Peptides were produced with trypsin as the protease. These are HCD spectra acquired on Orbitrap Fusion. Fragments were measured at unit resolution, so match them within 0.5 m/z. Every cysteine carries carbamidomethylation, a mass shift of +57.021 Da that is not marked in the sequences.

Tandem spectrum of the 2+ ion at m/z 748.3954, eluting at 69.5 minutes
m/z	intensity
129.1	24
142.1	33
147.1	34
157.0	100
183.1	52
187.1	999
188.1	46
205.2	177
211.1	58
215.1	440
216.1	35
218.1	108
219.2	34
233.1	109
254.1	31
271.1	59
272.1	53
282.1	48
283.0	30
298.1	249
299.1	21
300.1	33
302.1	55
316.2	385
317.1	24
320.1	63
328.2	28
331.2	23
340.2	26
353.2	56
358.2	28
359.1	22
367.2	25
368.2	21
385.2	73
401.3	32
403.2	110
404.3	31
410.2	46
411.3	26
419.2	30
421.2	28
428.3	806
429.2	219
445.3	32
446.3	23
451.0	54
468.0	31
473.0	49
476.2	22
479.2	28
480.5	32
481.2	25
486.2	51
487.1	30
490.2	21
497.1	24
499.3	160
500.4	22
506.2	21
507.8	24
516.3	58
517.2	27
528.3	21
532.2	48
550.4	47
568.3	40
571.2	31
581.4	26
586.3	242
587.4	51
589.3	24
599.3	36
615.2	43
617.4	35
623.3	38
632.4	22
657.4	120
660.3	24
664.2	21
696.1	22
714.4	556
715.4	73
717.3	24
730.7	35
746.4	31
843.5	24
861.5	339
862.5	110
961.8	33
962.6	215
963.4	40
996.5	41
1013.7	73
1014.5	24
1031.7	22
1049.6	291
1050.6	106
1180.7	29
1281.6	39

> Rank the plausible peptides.
TITMSTFGASAPLAK, 99%

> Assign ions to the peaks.
129.1 = y1-H2O+, 147.1 = y1+, 187.1 = a2+, 215.1 = b2+, 218.1 = y2+, 298.1 = b3-H2O+, 316.2 = b3+, 331.2 = y3+, 410.2 = y4-H2O+, 419.2 = a4+, 428.3 = y4+, 499.3 = y5+, 500.4 = y5+ isotope, 506.2 = a5+, 586.3 = y6+, 587.4 = y6+ isotope, 617.4 = b6-H2O+, 657.4 = y7+, 714.4 = y8+, 715.4 = y8+ isotope, 843.5 = y9-H2O+, 861.5 = y9+, 862.5 = y9+ isotope, 962.6 = y10+, 963.4 = y10+ isotope, 1049.6 = y11+, 1050.6 = y11+ isotope, 1180.7 = y12+, 1281.6 = y13+

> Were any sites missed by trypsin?
No site was missed.